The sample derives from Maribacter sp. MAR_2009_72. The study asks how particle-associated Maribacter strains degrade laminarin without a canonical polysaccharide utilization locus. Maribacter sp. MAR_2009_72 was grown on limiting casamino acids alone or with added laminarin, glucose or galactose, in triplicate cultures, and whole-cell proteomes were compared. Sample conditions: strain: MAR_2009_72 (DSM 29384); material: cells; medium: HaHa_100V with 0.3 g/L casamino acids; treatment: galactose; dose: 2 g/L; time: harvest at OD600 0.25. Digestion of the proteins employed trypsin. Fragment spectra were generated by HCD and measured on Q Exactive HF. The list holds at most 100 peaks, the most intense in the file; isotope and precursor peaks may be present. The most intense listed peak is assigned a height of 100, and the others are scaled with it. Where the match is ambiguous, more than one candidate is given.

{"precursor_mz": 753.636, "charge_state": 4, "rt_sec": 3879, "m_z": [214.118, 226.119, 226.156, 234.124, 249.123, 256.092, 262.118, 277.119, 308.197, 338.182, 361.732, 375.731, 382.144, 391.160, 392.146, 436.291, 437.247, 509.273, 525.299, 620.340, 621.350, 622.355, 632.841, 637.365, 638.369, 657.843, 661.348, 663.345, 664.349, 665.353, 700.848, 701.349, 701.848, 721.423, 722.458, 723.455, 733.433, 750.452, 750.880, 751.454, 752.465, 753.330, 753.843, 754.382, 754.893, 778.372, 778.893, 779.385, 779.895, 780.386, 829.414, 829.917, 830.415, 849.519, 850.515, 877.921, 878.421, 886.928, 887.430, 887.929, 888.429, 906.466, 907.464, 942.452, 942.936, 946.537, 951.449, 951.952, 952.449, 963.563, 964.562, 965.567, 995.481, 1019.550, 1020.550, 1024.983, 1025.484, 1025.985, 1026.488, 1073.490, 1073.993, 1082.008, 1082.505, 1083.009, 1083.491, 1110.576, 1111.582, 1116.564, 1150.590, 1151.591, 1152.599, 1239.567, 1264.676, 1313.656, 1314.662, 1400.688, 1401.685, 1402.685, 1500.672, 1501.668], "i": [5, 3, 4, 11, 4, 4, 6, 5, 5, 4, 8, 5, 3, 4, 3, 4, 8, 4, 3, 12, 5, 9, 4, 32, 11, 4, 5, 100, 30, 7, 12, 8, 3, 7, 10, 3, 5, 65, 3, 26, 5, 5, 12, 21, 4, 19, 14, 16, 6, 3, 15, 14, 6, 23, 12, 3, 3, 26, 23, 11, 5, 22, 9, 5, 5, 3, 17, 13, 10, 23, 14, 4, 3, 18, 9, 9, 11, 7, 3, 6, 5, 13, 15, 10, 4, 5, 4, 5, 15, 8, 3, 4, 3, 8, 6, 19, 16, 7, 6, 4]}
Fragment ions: 338.182 y2 +YR, 437.247 y3 +V, 663.345 y5 +PE, 778.372 y6 +D, 906.466 y7 +K, 1019.550 y8 +I, 1150.590 y9 +M, 1313.656 y10 +Y, 1400.688 y11 +S, 700.848 y11++, 778.893 y13++ +GV, 829.414 y14++ +T, 886.928 y15++ +D, 951.449 y16++ +E, 1024.983 y17++ +F, 1082.008 y18++ +N, 226.156 b2 +KP, 436.291 b4 +PI, 637.365 b6 +SN, 750.452 b7 +I, 375.731 b7++, 849.519 b8 +V, 963.563 b9 +N, 620.340 b11++ +FE, 877.921 y15-H2O++, 942.452 y16-H2O++, 942.936 y16-NH3++, 1073.490 y18-NH3++, 946.537 b9-NH3, 722.458 a7, 214.118 int VN, 234.124 int NF-CO, 249.123 int FE-CO, 262.118 int NF, 277.119 int FE, 308.197 int PPI, 382.144 int SYM, 391.160 int NFE, 392.146 int FED, 509.273 int PPISN, 525.299 int PISNI, 622.355 int PPISNI, 638.369 b6 isotope, 664.349 y5 isotope, 665.353 y5 2nd isotope, 701.349 y11++ isotope, 701.848 y11++ 2nd isotope, 723.455 a7 isotope, 751.454 b7 isotope, 829.917 y14++ isotope, 830.415 y14++ 2nd isotope, 850.515 b8 isotope, 878.421 y15-H2O++ isotope, 887.430 y15++ isotope, 887.929 y15++ 2nd isotope, 888.429 y15++ 3rd isotope, 907.464 y7 isotope, 951.952 y16++ isotope, 952.449 y16++ 2nd isotope, 964.562 b9 isotope, 965.567 b9 2nd isotope, 1020.550 y8 isotope, 1025.484 y17++ isotope, 1025.985 y17++ 2nd isotope, 1026.488 y17++ 3rd isotope, 1073.993 y18-NH3++ isotope, 1082.505 y18++ isotope, 1083.009 y18++ 2nd isotope, 1151.591 y9 isotope, 1152.599 y9 2nd isotope, 1314.662 y10 isotope, 1401.685 y11 isotope, 1402.685 y11 2nd isotope
Call: KPPISNIVNFEDTGVSYMIKDPEVYR - 99%
Modified residues: none; Molecular formula: C136H211N33O42S; Theoretical neutral mass: 3010.5110 Da; Intensity explained: 85%; Bonds covered: 19 of 25; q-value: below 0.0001; Order not shown by the fragments: K1-P2, P3-I4, S5-N6, G14-V15, P22-E23, Y25-R26